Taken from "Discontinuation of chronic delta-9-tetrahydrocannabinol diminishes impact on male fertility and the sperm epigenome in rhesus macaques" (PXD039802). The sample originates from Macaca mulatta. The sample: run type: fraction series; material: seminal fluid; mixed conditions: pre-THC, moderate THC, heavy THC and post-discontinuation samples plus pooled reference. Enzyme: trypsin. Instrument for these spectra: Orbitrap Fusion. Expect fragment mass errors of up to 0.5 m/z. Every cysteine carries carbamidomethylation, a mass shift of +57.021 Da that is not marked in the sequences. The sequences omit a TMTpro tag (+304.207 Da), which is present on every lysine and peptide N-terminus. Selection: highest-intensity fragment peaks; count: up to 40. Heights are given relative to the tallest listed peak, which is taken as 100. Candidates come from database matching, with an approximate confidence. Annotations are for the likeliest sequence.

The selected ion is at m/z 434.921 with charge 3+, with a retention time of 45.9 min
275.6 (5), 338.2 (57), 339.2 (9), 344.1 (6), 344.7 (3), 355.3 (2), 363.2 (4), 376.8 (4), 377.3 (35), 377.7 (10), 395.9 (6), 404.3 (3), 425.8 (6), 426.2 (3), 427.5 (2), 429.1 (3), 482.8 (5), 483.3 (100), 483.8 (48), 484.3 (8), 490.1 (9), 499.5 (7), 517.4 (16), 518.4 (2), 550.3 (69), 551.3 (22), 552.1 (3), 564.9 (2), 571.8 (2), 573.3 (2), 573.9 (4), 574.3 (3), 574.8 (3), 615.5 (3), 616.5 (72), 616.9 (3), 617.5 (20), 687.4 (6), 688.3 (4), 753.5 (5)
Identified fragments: y2 +YR 338.2 | y4 +PD 550.3 | y4^2 275.6 | y5 +H 687.4 | y5^2 344.1 | b1 +V 404.3 | b2 +I 517.4 | b3 +V 616.5 | b4 +H 753.5 | b4^2 377.3 | b5^2 +P 425.8 | b6^2 +D 483.3 | b7^2 +Y 564.9 | b2-H2O 499.5 | b2+i 518.4 | y4+i 551.3 | y5+i 688.3
Sequence: VIVHPDYR - high, 99%
Matched intensity: 72%; Bonds covered: 7 of 7; Measured neutral mass: 1301.741 Da; Residues whose order the peaks leave open: none